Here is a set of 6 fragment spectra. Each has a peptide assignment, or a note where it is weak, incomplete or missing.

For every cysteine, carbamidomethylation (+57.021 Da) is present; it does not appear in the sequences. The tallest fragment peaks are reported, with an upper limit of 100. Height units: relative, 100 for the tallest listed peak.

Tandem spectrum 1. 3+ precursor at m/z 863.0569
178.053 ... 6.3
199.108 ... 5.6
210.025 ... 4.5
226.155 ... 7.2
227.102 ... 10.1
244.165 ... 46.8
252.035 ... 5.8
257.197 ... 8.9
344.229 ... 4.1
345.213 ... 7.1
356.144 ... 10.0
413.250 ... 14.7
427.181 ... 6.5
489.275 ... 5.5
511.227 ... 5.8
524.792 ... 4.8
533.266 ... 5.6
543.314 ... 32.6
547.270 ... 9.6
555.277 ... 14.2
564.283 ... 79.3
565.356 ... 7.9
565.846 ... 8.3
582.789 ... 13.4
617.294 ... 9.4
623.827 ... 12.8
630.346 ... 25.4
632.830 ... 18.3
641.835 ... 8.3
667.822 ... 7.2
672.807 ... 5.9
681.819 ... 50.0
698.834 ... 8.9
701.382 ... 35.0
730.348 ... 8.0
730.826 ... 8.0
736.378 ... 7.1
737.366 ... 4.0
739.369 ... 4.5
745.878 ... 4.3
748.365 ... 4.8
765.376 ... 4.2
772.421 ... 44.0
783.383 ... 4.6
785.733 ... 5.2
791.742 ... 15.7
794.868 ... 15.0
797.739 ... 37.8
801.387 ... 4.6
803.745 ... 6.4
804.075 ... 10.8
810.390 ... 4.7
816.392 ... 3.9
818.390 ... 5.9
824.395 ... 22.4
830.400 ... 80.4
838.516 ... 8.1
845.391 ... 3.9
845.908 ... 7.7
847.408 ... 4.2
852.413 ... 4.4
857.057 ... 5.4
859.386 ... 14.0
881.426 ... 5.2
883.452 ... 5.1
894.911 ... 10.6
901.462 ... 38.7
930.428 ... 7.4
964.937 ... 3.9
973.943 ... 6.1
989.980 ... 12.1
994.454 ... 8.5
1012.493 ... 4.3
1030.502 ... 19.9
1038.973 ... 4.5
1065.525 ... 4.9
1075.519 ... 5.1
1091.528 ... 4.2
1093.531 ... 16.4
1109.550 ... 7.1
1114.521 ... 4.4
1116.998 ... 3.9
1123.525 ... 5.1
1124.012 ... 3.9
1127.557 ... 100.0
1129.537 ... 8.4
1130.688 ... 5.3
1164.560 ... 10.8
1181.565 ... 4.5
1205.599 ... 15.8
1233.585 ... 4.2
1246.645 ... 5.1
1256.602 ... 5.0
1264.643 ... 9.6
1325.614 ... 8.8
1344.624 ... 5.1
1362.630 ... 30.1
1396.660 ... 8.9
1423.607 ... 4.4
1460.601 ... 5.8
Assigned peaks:
244.165 → y2
345.213 → y3
543.314 → y5
630.346 → y6
701.382 → y7
772.421 → y8
901.462 → y9
1030.502 → y10
1127.557 → y11
564.283 → y11 2+
1256.602 → y12
1423.607 → y13
1038.973 → y19 2+
257.197 → b2
344.229 → b3
511.227 → b4
736.378 → b6
994.454 → b8
1093.531 → b9
547.270 → b9 2+
1164.560 → b10
582.789 → b10 2+
1460.601 → b12
226.155 → y2-H2O
883.452 → y9-H2O
1012.493 → y10-H2O
1109.550 → y11-H2O
555.277 → y11-H2O 2+
1325.614 → y13-H3PO4
1396.660 → y14-H3PO4
698.834 → y14-H3PO4 2+
748.365 → y15-H3PO4 2+
989.980 → y19-H3PO4 2+
1116.998 → y21-H3PO4 2+
413.250 → b4-H3PO4
847.408 → b7-H2O
1075.519 → b9-H2O
1233.585 → b11-H3PO4
617.294 → b11-H3PO4 2+
1362.630 → b12-H3PO4
681.819 → b12-H3PO4 2+
730.348 → b13-H3PO4 2+
794.868 → b14-H3PO4 2+
859.386 → b15-H3PO4 2+
894.911 → b16-H3PO4 2+
930.428 → b17-H3PO4 2+
973.943 → b18-H3PO4 2+
1123.525 → b21-H3PO4 2+
1065.525 → a9
830.400 → precursor-H3PO4 3+
857.057 → precursor-H2O 3+
199.108 → internal PT
227.102 → internal EP
356.144 → internal EPE
427.181 → internal PEEA
1124.012 → b21-H3PO4 2+ isotope
Sequences that fit:
1. KKSS[+79.9663]PKEEVAS[+79.9663]EPEEAASPTTPK 95%
2. KKS[+79.9663]SPKEEVAS[+79.9663]EPEEAASPTTPK 5%

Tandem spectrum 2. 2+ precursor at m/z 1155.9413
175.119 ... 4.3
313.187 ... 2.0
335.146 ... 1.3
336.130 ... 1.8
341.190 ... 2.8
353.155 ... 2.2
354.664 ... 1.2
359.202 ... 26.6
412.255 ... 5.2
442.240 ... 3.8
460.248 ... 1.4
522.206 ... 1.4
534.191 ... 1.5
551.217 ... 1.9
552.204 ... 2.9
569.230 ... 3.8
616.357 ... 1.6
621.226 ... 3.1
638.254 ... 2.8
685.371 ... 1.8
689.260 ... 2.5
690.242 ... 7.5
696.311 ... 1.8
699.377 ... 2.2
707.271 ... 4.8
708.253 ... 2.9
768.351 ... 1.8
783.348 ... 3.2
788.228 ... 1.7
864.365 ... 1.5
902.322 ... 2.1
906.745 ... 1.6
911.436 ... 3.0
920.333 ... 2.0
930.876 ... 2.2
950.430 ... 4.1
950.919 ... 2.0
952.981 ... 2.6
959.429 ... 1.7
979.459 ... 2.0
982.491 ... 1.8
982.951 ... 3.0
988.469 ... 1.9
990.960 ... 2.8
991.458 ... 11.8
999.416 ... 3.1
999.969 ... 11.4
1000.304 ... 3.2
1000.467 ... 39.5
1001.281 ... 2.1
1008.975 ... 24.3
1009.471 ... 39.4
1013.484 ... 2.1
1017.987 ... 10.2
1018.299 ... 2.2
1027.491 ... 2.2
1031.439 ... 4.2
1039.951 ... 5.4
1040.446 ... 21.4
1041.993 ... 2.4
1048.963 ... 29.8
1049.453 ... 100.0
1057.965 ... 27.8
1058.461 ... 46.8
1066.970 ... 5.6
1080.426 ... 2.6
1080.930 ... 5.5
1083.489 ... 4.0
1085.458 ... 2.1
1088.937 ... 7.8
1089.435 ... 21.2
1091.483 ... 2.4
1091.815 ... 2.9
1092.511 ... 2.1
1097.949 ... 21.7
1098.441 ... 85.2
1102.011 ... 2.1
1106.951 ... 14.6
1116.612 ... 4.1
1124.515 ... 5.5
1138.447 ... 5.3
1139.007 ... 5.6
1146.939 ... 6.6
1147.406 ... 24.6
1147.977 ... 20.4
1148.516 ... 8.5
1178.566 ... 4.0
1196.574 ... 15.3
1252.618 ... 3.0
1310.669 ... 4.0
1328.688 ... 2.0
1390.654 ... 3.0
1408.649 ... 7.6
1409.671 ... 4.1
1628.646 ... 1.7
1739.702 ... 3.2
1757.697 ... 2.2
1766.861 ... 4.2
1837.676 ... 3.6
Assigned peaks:
175.119 → y1
359.202 → y3
696.311 → y5
783.348 → y6
911.436 → y7
1196.574 → y10
1408.649 → y12
353.155 → b3
569.230 → b5
341.190 → y3-H2O
442.240 → y4-H3PO4
522.206 → y4-H2O
685.371 → y6-H3PO4
1178.566 → y10-H2O
1310.669 → y12-H3PO4
1390.654 → y12-H2O
930.876 → y16-H3PO4 2+
999.416 → y17-H3PO4 2+
335.146 → b3-H2O
336.130 → b3-NH3
551.217 → b5-H2O
552.204 → b5-NH3
638.254 → b6-H3PO4
1106.951 → precursor-H3PO4 2+
1146.939 → precursor-H2O 2+
1409.671 → y12 isotope
Sequences that fit:
1. QSHSES[+79.9663]S[+79.9663]PDGEVKSRT[+79.9663]PSR 55%
2. QSHSES[+79.9663]S[+79.9663]PDGEVKS[+79.9663]RTPSR 35%

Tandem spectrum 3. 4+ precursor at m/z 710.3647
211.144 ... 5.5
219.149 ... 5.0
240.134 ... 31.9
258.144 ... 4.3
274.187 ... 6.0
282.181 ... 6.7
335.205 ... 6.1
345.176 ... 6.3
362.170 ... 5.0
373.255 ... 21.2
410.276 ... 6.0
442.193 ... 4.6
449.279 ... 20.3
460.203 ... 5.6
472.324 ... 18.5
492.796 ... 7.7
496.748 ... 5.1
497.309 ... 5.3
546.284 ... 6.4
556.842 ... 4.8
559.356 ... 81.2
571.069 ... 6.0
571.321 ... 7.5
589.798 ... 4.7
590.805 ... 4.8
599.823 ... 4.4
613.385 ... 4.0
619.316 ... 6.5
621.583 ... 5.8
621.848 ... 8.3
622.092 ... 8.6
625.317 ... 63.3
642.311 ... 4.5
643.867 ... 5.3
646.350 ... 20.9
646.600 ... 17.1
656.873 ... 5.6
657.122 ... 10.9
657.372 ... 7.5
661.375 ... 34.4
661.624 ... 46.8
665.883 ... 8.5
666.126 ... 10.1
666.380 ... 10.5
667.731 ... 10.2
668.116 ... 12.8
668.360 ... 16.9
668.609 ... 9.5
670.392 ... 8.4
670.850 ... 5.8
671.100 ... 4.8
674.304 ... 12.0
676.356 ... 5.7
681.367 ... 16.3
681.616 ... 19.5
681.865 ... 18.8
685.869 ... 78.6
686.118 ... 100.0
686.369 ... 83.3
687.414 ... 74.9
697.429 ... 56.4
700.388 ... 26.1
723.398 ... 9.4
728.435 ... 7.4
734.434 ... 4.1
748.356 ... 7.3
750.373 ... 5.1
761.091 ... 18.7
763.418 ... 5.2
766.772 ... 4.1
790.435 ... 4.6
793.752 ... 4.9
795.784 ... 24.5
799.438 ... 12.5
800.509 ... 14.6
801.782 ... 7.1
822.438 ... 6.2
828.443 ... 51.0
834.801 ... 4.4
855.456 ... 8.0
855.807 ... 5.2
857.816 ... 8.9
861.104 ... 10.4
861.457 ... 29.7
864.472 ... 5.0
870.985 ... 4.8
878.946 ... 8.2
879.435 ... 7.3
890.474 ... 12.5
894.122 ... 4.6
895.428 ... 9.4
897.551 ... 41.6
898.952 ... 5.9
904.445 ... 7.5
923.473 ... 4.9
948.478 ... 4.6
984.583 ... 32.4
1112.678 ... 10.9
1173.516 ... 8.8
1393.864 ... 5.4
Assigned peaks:
274.187 → y2
373.255 → y3
472.324 → y4
559.356 → y5
687.414 → y6
897.551 → y8
449.279 → y8 2+
984.583 → y9
492.796 → y9 2+
1112.678 → y10
556.842 → y10 2+
613.385 → y11 2+
1393.864 → y13
697.429 → y13 2+
700.388 → y18 3+
793.752 → y20 3+
861.104 → y22 3+
894.122 → y23 3+
670.850 → y23 4+
258.144 → b3
345.176 → b4
460.203 → b5
670.392 → y6-NH3
335.205 → y6-H2O 2+
240.134 → b3-H2O
442.193 → b5-H2O
642.311 → b7-H3PO4
590.805 → b11-H3PO4 2+
674.304 → b12-H3PO4 2+
878.946 → b16-H3PO4 2+
685.869 → precursor-H3PO4 4+
211.144 → internal PL
282.181 → internal PAL
410.276 → internal PALK
497.309 → internal PALKS
671.100 → y23 4+ isotope
686.118 → precursor-H3PO4 4+ isotope
686.369 → precursor-H3PO4 4+ 2nd isotope
879.435 → b16-H3PO4 2+ isotope
Sequences that fit:
1. ASVSDLS[+79.9663]PRERS[+79.9663]PALKSPLQSVVVR 98%

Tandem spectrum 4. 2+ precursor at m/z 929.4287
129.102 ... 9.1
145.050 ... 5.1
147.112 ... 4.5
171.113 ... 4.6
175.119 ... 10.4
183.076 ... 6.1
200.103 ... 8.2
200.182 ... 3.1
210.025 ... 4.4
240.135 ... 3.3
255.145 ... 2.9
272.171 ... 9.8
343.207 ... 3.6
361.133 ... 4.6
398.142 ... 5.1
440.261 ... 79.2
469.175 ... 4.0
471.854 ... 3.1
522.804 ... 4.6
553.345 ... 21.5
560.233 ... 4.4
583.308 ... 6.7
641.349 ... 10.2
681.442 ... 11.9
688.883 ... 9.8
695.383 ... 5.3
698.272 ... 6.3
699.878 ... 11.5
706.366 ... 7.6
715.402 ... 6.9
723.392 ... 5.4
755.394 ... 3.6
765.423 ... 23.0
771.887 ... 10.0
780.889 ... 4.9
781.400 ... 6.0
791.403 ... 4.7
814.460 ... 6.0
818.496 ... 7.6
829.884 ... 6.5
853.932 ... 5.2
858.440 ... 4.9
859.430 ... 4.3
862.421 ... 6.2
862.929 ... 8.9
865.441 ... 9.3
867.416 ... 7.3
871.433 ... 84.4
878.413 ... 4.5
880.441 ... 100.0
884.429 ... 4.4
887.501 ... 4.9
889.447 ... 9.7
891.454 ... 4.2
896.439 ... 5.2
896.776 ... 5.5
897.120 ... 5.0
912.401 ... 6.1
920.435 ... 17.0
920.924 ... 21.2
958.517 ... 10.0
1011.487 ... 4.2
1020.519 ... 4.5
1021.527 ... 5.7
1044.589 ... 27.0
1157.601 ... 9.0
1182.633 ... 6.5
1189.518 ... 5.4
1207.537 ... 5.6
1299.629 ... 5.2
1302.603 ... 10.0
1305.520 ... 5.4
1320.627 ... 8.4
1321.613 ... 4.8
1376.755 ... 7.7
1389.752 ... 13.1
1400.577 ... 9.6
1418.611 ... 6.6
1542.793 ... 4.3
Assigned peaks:
175.119 → y1
272.171 → y2
343.207 → y3
440.261 → y4
553.345 → y5
681.442 → y6
818.496 → y7
1044.589 → y9
522.804 → y9 2+
829.884 → y15 2+
200.103 → b2
560.233 → b6
1305.520 → b12
1418.611 → b13
255.145 → y2-NH3
780.889 → y15-H3PO4 2+
183.076 → b2-NH3
1207.537 → b12-H3PO4
1320.627 → b13-H3PO4
1400.577 → b13-H2O
880.441 → precursor-H3PO4 2+
920.435 → precursor-H2O 2+
920.924 → precursor-NH3 2+
361.133 → internal SGTD
781.400 → y15-H3PO4 2+ isotope
1321.613 → b13-H3PO4 isotope
Sequences that fit:
1. AQSGTDSS[+79.9663]PEHKIPAPR 50%
2. AQSGTDS[+79.9663]SPEHKIPAPR 20%
3. AQS[+79.9663]GTDSSPEHKIPAPR 15%
4. AQSGT[+79.9663]DSSPEHKIPAPR 10%

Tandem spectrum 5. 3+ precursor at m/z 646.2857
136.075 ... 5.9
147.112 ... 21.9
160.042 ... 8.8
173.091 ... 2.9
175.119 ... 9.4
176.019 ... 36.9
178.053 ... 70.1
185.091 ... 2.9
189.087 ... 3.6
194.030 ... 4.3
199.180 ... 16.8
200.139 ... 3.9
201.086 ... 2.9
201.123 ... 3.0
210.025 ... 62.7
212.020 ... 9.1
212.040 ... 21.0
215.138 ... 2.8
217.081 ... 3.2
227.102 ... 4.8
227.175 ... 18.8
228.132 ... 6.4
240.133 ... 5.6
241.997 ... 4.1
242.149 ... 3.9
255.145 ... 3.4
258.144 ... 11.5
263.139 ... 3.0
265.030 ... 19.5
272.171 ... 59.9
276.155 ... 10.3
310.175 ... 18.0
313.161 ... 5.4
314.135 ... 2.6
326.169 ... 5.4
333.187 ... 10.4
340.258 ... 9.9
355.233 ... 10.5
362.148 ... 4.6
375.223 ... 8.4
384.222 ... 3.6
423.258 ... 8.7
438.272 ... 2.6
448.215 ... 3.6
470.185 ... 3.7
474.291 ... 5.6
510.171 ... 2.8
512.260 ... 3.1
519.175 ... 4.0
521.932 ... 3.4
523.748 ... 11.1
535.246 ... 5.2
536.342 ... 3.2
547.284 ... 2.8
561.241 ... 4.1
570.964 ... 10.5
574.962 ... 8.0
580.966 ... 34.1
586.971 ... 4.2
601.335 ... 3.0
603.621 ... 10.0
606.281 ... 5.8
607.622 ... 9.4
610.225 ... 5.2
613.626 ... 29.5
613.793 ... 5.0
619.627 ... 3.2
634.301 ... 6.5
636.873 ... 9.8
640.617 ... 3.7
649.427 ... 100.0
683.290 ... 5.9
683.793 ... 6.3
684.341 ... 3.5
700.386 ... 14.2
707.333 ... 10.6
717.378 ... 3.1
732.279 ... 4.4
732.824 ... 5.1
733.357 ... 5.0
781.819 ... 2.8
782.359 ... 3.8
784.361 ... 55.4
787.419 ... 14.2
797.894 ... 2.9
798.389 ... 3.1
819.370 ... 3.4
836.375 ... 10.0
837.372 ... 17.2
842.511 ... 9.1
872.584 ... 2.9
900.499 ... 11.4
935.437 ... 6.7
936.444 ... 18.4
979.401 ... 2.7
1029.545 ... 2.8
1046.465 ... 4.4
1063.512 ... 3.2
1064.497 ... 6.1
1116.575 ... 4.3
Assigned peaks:
147.112 → y1
276.155 → y2
375.223 → y3
474.291 → y4
700.386 → y6
787.419 → y7
900.499 → y8
1029.545 → y9
1116.575 → y10
519.175 → b8 2+
732.279 → b12 2+
781.819 → b13 2+
258.144 → y2-H2O
313.161 → b3-H3PO4
362.148 → b6-H3PO4 2+
470.185 → b8-H3PO4 2+
510.171 → b8-H2O 2+
610.225 → b10-H2O 2+
683.290 → b12-H3PO4 2+
732.824 → b13-H3PO4 2+
782.359 → b14-H3PO4 2+
613.626 → precursor-H3PO4 3+
683.793 → b12-H3PO4 2+ isotope
Sequences that fit:
1. S[+79.9663]SRRS[+79.9663]SSELSPEVVEK 25%
2. S[+79.9663]SRRSS[+79.9663]SELSPEVVEK 20%
3. SS[+79.9663]RRS[+79.9663]SSELSPEVVEK 15%
4. SS[+79.9663]RRSS[+79.9663]SELSPEVVEK 15%

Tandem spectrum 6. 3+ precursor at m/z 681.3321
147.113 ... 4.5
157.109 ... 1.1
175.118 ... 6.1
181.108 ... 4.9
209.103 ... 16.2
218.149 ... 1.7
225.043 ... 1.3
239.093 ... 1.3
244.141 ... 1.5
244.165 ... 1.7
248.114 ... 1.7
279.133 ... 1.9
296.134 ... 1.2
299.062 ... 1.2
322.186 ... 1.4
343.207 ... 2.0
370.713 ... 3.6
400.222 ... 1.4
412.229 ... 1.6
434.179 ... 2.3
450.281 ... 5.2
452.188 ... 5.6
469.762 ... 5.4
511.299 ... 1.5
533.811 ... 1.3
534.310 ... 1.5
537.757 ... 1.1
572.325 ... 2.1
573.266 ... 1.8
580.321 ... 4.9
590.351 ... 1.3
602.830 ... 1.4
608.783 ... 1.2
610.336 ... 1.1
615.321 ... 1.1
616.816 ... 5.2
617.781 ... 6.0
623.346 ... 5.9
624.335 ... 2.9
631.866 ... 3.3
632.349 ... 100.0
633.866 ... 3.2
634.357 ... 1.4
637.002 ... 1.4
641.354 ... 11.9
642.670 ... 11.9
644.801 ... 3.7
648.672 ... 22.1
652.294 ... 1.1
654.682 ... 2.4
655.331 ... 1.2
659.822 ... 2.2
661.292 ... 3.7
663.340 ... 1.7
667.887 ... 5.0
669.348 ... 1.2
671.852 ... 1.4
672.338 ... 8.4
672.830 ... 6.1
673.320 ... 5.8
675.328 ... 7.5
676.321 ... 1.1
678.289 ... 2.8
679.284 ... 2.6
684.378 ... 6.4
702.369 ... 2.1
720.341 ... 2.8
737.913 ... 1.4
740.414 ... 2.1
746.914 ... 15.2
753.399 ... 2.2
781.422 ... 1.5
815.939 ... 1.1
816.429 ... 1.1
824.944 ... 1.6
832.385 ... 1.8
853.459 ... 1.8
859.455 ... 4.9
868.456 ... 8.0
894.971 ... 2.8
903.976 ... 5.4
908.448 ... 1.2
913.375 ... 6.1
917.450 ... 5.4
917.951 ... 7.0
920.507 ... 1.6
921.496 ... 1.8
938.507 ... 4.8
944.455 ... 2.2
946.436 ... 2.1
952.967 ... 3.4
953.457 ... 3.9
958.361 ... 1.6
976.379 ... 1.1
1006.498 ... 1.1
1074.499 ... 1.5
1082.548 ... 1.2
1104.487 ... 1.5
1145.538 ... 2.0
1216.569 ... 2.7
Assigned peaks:
175.118 → y1
572.325 → y5
322.186 → y6 2+
740.414 → y7
370.713 → y7 2+
938.507 → y9
469.762 → y9 2+
533.811 → y10 2+
590.351 → y11 2+
633.866 → y12 2+
746.914 → y14 2+
917.450 → y17 2+
952.967 → y18 2+
209.103 → b2
296.134 → b3
976.379 → b9
1104.487 → b10
157.109 → y1-H2O
412.229 → y8-H2O 2+
920.507 → y9-H2O
921.496 → y9-NH3
737.913 → y14-H2O 2+
781.422 → y15-H3PO4 2+
824.944 → y16-H3PO4 2+
868.456 → y17-H3PO4 2+
908.448 → y17-H2O 2+
903.976 → y18-H3PO4 2+
944.455 → y18-NH3 2+
452.188 → b5-H3PO4
678.289 → b7-H3PO4
958.361 → b9-H2O
1006.498 → b10-H3PO4
181.108 → a2
648.672 → precursor-H3PO4 3+
675.328 → precursor-H2O 3+
534.310 → y10 2+ isotope
634.357 → y12 2+ isotope
917.951 → y17 2+ isotope
953.457 → y18 2+ isotope
Sequences that fit:
1. HASSS[+79.9663]PESLKPTPAPGSRR 95%

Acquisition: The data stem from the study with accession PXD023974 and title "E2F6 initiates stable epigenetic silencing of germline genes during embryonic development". The sample material stems from Mus musculus. What were the spectra measured on? Q Exactive Plus.